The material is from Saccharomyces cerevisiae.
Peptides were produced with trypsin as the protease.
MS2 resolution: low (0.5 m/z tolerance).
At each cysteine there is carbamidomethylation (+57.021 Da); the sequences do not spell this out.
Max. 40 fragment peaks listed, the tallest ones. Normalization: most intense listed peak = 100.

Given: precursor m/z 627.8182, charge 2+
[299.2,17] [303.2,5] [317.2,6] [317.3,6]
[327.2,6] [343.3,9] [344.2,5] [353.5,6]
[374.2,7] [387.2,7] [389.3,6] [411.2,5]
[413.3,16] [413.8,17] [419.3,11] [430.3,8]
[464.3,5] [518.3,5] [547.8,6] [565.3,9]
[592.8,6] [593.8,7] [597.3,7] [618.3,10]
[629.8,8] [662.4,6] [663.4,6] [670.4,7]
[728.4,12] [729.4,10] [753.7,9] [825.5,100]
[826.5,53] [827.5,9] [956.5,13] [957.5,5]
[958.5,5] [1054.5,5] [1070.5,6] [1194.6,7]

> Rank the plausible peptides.
ALNMPYYQVR
Estimated confidence: confident, 99%

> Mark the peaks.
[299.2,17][b3] [303.2,5][?] [317.2,6][?] [317.3,6][?]
[327.2,6][?] [343.3,9][?] [344.2,5][?] [353.5,6][?]
[374.2,7][?] [387.2,7][?] [389.3,6][?] [411.2,5][?]
[413.3,16][b4-NH3] [413.8,17][?] [419.3,11][?] [430.3,8][b4]
[464.3,5][?] [518.3,5][?] [547.8,6][?] [565.3,9][y4]
[592.8,6][?] [593.8,7][?] [597.3,7][?] [618.3,10][?]
[629.8,8][?] [662.4,6][a6] [663.4,6][?] [670.4,7][?]
[728.4,12][y5] [729.4,10][?] [753.7,9][?] [825.5,100][y6]
[826.5,53][y6 isotope] [827.5,9][?] [956.5,13][y7] [957.5,5][y7 isotope]
[958.5,5][?] [1054.5,5][?] [1070.5,6][y8] [1194.6,7][?]

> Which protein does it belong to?
Alpha-1,2-mannosyltransferase MNN5 (MNN5, P46982), residues 400 to 409.

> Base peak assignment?
The ion at m/z 825.5 is y6, corresponding to the last 6 residues (PYYQVR), charge 1+.

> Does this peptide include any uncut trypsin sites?
No missed cleavages.

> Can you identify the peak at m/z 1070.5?
At m/z 1070.5 the ion is y8, which denotes the last 8 residues (NMPYYQVR), charge 1+.